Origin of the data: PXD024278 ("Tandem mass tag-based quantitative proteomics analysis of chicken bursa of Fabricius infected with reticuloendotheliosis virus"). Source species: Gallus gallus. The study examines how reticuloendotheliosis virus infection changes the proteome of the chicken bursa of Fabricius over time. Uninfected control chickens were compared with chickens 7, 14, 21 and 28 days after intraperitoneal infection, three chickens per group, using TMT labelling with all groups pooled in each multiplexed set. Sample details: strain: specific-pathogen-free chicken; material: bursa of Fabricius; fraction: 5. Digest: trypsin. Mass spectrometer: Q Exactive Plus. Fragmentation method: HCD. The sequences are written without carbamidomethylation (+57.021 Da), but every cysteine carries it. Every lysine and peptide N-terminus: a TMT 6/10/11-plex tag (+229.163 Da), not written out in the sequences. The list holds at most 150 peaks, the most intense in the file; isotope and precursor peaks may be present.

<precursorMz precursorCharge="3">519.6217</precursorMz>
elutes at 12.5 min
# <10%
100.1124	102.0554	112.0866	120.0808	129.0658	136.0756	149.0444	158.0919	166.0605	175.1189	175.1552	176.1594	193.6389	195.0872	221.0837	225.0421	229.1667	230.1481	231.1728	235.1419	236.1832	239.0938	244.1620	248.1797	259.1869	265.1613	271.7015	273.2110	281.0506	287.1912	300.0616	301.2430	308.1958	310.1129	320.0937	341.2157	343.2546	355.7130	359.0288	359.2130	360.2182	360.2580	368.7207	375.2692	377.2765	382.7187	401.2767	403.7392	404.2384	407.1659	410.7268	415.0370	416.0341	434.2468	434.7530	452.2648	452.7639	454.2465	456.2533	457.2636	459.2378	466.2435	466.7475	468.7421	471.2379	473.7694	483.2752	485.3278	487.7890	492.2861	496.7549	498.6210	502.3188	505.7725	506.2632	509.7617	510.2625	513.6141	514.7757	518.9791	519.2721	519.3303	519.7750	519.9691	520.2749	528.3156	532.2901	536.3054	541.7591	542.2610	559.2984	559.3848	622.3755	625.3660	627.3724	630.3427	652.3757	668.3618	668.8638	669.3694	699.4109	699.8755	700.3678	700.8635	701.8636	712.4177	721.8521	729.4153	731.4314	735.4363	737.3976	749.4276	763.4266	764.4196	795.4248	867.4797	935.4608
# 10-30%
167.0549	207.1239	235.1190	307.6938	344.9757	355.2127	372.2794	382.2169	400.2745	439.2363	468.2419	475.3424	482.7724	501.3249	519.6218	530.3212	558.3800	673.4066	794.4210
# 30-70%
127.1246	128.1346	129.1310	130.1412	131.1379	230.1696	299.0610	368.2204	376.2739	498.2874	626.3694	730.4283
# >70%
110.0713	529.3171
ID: GIEPHGN[Deamidated]M[Oxidation]VK
P(correct): 0.99
Share of listed intensity explained: 65%
Explained peaks: immonium E 102.0554 | immonium H 110.0713 | tag reporter 127.1246 | tag reporter 128.1346 | tag reporter 129.1310 | tag reporter 130.1412 | tag reporter 131.1379 | int HG 195.0872 | int PH-CO 207.1239 | tag ion 230.1696 | tag ion isotope 231.1728 | int PH 235.1190 | b(1) 287.1912 | int HGN[Deamidated] 310.1129 | a(2) 372.2794 | y(1) 376.2739 | y(1) isotope 377.2765 | b(5)++ 382.2169 | b(5)++ isotope 382.7187 | b(2) 400.2745 | b(2) isotope 401.2767 | int PHGN[Deamidated] 407.1659 | b(6)++ 410.7268 | y(6)-CH4SO++ 434.2468 | b(7)-H2O++ 459.2378 | y(6)++ 466.2435 | y(6)++ isotope 466.7475 | b(7)++ 468.2419 | b(7)++ isotope 468.7421 | y(2) 475.3424 | y(7)-CH4SO++ 482.7724 | y(7)-CH4SO++ isotope 483.2752 | prec-CH4SO+++ 498.2874 | prec-CH4SO+++ isotope 498.6210 | a(3) 501.3249 | y(7)-NH3++ 506.2632 | prec-H2O+++ 513.6141 | y(7)++ 514.7757 | prec+++ 519.6218 | b(3) 529.3171 | b(3) isotope 530.3212 | b(8)++ 541.7591 | b(8)++ isotope 542.2610 | y(3)-CH4SO 558.3800 | y(3)-CH4SO isotope 559.3848 | y(3) 622.3755 | b(4) 626.3694 | b(4) isotope 627.3724 | y(4)-CH4SO 673.4066 | y(5)-CH4SO 730.4283 | y(5)-CH4SO isotope 731.4314 | a(5) 735.4363 | y(4) 737.3976 | b(5) 763.4266 | y(5) 794.4210 | y(5) isotope 795.4248 | y(6)-CH4SO 867.4797